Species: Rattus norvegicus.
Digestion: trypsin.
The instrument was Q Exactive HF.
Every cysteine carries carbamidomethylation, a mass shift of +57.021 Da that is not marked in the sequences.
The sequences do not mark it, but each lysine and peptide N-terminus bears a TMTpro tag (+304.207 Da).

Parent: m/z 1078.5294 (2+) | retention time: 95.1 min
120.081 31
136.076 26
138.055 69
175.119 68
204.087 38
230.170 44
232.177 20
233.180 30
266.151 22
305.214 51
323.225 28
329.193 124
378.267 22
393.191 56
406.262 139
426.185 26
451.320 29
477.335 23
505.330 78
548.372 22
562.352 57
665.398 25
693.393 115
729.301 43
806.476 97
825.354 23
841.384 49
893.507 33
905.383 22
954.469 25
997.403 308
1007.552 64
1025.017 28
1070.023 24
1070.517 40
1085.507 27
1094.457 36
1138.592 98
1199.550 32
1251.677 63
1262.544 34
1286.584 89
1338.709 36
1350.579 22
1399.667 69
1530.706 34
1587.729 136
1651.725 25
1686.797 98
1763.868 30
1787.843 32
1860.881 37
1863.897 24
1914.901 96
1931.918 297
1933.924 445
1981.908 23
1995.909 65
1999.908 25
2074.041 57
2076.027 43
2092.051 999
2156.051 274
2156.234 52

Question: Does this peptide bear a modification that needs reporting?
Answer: Yes, the peptide is modified: oxidation on M14.

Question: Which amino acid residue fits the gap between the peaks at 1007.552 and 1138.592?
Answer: The separation is 131.040, consistent with methionine (M) at residue mass 131.040.

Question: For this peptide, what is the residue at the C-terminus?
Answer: The residue is arginine (R).

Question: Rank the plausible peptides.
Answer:
- TVGMLSNMISFYDM[+15.9949]AR	0.99

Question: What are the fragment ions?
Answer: 120.081 [imm F]; 136.076 [imm Y]; 175.119 [y_1+]; 305.214 [whole tag]; 329.193 [y_3-CH4SO+]; 378.267 [a_1+]; 393.191 [y_3+]; 406.262 [b_1+]; 477.335 [a_2+]; 505.330 [b_2+]; 562.352 [b_3+]; 665.398 [a_4+]; 693.393 [b_4+]; 806.476 [b_5+]; 841.384 [y_7-CH4SO+]; 893.507 [b_6+]; 905.383 [y_7+]; 954.469 [y_8-CH4SO+]; 1007.552 [b_7+]; 1070.023 [precursor-NH3++]; 1070.517 [precursor-NH3++ 13C]; 1085.507 [y_9-CH4SO+]; 1138.592 [b_8+]; 1199.550 [y_10-CH4SO+]; 1251.677 [b_9+]; 1286.584 [y_11-CH4SO+]; 1338.709 [b_10+]; 1350.579 [y_11+]; 1399.667 [y_12-CH4SO+]; 1530.706 [y_13-CH4SO+]; 1587.729 [y_14-CH4SO+]; 1651.725 [y_14+]; 1686.797 [y_15-CH4SO+]; 1763.868 [b_13+]; 2156.051 [precursor+]